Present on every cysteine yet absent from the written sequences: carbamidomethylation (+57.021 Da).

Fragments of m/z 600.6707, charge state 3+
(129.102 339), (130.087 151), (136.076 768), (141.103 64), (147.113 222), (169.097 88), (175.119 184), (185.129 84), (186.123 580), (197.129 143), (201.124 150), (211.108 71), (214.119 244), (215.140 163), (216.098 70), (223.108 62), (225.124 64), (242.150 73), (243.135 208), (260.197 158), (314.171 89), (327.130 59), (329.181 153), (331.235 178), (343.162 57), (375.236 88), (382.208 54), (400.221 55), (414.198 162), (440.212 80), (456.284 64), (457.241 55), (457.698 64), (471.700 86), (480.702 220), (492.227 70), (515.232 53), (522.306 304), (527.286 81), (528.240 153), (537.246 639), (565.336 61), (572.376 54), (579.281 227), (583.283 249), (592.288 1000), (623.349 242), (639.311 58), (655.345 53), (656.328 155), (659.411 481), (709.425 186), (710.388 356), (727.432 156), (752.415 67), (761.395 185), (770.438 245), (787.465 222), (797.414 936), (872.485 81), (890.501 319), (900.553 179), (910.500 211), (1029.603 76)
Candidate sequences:
1. KVDLLASYLSSTFSLR: confident
Modified residues: none
Chemical formula: C82H134N20O25
Cleavages seen: 9 of 15
Measured neutral mass: 1798.990 Da
Assigned peaks:
- y7, 797.414
- Imm-Y, 136.076
- y6, 710.388
- b8, 890.501
- y4, 522.306
- y5, 623.349
- y8, 910.500
- b7-H2O, 709.425
- y1, 175.119
- b7, 727.432
- y3, 375.236
- b8-H2O, 872.485
- b4, 456.284

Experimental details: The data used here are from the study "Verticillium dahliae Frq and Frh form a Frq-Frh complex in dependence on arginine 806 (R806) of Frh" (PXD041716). Taxon: Verticillium dahliae JR2. Conditions of this sample: strain: JR2; material: mycelium; medium: simulated xylem medium (liquid); time: 2 days. Proteins were subjected to digestion with trypsin. Fragmentation was carried out by HCD, with Q Exactive HF as the instrument.